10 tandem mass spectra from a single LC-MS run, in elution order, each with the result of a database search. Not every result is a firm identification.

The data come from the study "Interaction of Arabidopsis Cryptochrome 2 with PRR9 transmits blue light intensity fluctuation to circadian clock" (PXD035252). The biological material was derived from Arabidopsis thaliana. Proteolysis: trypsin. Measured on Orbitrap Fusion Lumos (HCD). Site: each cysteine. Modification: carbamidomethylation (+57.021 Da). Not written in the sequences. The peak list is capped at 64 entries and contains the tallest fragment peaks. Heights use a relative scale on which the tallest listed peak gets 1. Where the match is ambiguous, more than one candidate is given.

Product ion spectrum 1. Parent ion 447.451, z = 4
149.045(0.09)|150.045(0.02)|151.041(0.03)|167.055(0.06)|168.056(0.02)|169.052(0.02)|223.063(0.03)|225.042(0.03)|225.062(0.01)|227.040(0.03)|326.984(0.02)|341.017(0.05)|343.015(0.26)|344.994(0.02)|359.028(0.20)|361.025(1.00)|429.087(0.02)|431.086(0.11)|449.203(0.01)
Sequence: unknown
Measured neutral mass: 1785.775 Da

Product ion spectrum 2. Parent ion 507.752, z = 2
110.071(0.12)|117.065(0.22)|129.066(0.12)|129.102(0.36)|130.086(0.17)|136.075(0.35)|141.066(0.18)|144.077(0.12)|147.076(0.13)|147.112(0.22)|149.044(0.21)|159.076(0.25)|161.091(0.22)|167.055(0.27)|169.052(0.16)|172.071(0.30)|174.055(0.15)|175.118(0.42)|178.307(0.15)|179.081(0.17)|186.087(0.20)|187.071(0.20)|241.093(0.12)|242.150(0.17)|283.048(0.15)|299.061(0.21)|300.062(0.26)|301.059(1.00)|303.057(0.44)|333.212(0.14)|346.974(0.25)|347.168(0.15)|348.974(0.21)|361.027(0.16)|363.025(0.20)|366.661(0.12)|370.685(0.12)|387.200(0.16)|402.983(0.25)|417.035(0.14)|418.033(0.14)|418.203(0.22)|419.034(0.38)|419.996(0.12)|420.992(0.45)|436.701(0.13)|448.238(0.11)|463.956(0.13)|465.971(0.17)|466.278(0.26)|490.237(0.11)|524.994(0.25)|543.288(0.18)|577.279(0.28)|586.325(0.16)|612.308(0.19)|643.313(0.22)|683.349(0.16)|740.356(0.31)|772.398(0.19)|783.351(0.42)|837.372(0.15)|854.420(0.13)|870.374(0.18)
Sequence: none found
Measured neutral mass: 1013.489 Da

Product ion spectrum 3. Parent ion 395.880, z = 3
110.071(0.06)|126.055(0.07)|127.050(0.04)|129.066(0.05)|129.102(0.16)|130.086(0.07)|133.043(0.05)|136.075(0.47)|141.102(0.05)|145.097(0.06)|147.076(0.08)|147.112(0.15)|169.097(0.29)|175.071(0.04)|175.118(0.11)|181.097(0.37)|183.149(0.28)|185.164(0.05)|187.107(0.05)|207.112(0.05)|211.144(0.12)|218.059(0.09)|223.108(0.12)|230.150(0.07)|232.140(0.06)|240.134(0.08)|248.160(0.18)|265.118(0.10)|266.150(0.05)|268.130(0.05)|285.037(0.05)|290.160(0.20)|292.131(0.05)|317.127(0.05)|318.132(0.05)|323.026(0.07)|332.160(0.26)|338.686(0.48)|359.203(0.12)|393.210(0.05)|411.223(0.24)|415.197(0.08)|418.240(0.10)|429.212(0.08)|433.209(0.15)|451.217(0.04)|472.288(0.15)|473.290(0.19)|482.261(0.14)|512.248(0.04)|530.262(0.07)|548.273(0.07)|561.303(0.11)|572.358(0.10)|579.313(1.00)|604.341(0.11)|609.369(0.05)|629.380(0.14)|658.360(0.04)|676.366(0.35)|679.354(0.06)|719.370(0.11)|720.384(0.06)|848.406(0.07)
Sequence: unassigned
Measured neutral mass: 1184.618 Da

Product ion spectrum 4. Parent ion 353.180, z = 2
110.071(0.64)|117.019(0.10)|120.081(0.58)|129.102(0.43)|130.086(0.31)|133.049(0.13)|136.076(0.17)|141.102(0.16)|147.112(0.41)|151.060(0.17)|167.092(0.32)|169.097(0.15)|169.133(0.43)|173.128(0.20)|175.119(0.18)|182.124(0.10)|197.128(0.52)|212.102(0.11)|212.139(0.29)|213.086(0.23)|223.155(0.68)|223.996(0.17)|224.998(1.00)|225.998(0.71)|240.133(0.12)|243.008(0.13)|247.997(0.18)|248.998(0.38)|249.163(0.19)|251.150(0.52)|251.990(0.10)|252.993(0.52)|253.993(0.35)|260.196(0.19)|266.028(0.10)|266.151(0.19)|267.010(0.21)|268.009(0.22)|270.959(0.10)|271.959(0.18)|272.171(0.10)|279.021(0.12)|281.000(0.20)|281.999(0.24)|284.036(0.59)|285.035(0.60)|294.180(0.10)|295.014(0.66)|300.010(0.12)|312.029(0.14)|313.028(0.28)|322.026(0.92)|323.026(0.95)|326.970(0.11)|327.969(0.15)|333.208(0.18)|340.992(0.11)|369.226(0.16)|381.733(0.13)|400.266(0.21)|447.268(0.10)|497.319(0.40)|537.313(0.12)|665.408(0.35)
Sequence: no peptide assigned
Measured neutral mass: 704.345 Da

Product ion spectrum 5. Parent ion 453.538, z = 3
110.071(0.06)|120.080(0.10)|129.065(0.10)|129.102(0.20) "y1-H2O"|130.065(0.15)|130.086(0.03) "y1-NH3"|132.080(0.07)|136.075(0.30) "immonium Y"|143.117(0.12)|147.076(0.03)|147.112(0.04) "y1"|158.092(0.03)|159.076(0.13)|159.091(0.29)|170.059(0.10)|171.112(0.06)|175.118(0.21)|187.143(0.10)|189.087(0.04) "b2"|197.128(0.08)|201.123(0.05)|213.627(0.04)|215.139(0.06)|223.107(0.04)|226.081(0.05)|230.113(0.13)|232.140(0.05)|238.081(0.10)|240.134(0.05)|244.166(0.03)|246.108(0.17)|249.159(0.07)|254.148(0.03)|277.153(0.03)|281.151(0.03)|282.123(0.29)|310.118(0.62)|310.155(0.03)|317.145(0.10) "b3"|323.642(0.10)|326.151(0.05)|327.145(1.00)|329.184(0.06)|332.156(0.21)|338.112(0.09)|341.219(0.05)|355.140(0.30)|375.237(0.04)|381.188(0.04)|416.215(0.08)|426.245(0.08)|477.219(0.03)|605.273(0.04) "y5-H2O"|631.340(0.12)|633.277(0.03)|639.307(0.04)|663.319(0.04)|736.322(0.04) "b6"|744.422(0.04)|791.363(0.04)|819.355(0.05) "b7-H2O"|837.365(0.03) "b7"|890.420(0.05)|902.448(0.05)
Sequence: STQQYQTCNTK [0.60]
Measured neutral mass: 1357.592 Da

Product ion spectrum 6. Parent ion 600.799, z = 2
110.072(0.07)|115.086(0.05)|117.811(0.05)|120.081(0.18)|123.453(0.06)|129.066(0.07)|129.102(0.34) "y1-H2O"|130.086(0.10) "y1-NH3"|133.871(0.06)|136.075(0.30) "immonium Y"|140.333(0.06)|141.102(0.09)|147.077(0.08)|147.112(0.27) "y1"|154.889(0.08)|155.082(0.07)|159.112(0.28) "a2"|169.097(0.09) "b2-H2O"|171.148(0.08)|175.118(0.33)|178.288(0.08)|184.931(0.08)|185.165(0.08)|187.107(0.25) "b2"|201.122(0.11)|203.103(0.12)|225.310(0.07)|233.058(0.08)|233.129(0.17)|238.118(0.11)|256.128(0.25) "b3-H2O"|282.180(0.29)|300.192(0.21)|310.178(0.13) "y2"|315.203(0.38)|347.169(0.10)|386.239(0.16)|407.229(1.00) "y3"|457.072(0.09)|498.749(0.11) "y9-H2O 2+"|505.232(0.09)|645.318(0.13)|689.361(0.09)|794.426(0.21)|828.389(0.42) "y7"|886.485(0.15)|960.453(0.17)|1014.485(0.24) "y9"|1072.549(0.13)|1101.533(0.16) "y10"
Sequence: VSSVSNGYPYK [0.95]
Formula: C54H81N13O18
Calculated mass: 1199.5823 Da
Bonds covered: 6 of 10
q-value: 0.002
Measured neutral mass: 1199.583 Da

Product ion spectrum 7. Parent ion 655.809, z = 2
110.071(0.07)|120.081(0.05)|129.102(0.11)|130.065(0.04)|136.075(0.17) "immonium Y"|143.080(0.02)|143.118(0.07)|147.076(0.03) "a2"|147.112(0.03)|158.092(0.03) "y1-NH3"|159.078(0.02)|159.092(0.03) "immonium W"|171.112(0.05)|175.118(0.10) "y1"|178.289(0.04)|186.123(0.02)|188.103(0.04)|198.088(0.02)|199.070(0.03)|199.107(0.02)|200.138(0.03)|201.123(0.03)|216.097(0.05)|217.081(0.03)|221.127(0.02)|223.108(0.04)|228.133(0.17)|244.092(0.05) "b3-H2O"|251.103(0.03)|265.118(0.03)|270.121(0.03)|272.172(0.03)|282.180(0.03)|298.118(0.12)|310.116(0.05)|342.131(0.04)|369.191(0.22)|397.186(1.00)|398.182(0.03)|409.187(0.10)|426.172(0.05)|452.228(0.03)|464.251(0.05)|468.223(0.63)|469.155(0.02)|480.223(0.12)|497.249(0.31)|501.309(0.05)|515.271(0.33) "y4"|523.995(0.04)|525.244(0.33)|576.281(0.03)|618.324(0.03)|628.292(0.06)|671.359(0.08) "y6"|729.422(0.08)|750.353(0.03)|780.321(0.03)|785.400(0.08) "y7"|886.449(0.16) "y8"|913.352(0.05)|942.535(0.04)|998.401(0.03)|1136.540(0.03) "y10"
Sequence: SSSYTNGVPWGR [0.90]
Formula: C57H83N17O19
Calculated mass: 1309.6051 Da
Bonds covered: 6 of 11
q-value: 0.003
Measured neutral mass: 1309.603 Da
Probably mixed in: DTSHIDEDLGGVDITKPR [z=3] - 217.081: b2 | 272.172: y2 | 501.309: y4 | 729.422: y6 | 913.352: b8 | 942.535: y9

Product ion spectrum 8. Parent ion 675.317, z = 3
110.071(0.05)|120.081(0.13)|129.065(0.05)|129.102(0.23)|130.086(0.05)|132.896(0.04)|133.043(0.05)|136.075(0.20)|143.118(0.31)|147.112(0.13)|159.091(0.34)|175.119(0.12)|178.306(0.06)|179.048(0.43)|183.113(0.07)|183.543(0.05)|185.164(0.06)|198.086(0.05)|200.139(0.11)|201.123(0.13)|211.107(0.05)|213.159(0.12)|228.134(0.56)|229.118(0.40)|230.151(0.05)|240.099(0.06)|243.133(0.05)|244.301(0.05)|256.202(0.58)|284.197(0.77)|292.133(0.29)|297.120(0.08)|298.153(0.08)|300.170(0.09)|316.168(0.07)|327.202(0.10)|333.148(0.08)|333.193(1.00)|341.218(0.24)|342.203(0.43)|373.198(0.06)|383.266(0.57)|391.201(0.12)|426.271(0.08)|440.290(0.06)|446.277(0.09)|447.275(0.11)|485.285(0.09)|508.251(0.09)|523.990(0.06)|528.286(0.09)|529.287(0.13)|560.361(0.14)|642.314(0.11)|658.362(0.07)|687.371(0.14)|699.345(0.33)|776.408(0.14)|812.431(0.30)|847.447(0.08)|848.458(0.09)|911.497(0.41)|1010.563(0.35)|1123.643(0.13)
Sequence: unknown
Measured neutral mass: 2022.929 Da

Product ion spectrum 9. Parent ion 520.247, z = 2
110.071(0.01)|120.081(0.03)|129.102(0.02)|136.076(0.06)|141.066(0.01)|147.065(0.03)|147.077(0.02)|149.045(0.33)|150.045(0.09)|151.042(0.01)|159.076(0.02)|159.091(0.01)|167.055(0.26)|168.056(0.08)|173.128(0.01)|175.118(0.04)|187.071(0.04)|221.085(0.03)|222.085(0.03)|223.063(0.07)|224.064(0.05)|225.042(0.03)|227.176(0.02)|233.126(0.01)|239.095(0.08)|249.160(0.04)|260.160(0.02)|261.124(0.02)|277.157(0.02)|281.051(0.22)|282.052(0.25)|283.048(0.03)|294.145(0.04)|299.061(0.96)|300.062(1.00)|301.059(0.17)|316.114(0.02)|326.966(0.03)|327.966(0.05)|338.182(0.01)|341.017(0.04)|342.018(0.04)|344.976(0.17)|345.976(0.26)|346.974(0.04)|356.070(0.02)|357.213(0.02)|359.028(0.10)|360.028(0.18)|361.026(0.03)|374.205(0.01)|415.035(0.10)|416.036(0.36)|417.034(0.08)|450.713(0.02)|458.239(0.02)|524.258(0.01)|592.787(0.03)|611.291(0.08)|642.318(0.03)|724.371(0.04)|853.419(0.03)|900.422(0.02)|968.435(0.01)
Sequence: unidentified
Measured neutral mass: 1038.479 Da

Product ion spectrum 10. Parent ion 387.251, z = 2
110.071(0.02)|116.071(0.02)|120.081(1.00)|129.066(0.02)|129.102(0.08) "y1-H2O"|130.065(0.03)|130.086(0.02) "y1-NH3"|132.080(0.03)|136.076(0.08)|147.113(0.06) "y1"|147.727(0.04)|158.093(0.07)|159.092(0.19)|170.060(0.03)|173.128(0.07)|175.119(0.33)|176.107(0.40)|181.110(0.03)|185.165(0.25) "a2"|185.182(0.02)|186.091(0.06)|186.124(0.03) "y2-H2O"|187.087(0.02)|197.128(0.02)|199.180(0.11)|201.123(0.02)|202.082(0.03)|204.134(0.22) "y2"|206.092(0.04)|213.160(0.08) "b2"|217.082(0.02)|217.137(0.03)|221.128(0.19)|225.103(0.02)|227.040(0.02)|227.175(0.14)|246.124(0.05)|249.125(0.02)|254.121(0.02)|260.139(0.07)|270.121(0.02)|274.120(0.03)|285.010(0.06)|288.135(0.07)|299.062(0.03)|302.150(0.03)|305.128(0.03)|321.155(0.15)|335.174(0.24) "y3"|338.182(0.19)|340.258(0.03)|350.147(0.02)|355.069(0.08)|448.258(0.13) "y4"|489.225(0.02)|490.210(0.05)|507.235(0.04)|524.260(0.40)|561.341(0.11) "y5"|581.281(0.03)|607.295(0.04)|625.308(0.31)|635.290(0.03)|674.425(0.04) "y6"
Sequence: VLILMGK [0.95]
Formula: C36H68N8O8S
Calculated mass: 772.4881 Da
Bonds covered: 6 of 6
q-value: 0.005
Measured neutral mass: 772.487 Da